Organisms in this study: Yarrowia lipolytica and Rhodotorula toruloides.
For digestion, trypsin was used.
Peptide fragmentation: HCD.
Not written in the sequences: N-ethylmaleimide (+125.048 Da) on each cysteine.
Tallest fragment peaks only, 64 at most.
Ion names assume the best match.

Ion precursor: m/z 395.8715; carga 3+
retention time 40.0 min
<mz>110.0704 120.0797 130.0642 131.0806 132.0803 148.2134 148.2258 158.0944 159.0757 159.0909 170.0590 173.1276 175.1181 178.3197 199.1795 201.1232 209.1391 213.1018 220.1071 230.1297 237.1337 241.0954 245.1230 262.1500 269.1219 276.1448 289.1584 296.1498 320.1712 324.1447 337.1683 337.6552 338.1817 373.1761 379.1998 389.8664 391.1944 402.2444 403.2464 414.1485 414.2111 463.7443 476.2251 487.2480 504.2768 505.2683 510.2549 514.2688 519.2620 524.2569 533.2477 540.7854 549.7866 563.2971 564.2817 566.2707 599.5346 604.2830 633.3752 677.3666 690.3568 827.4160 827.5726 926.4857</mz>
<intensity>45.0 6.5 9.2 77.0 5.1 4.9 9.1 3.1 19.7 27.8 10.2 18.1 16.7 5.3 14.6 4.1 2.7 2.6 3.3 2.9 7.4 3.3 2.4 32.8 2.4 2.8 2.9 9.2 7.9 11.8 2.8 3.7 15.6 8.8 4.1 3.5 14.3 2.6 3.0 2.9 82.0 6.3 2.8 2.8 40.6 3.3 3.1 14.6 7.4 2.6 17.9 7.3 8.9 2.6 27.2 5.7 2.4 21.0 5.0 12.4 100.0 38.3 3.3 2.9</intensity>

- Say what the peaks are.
  175.1181 y1 +R, 262.1500 y2 +S, 391.1944 y3 +E, 504.2768 y4 +L, 690.3568 y5 +W, 827.4160 y6 +H, 414.2111 y6^2, 926.4857 y7 +V, 463.7443 y7^2, 514.2688 y8^2 +T, 549.7866 y9^2 +A, 159.0757 b2 +SA, 158.0944 y1-NH3, 245.1230 y2-NH3, 487.2480 y4-NH3, 337.1683 y5-NH3^2, 505.2683 y8-H2O^2, 540.7854 y9-H2O^2, 131.0806 a2, 389.8664 precursor-H2O^3, 173.1276 int(TV-CO), 201.1232 int(TV), 209.1391 int(VH-CO), 237.1337 int(VH), 296.1498 int(HW-CO), 320.1712 int(TVH-H2O), 324.1447 int(HW), 338.1817 int(TVH), 524.2569 int(TVHW), 566.2707 int(HWLE), 110.0704 immonium H, 159.0909 immonium W

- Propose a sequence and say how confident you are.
  SATVHWLESR 99%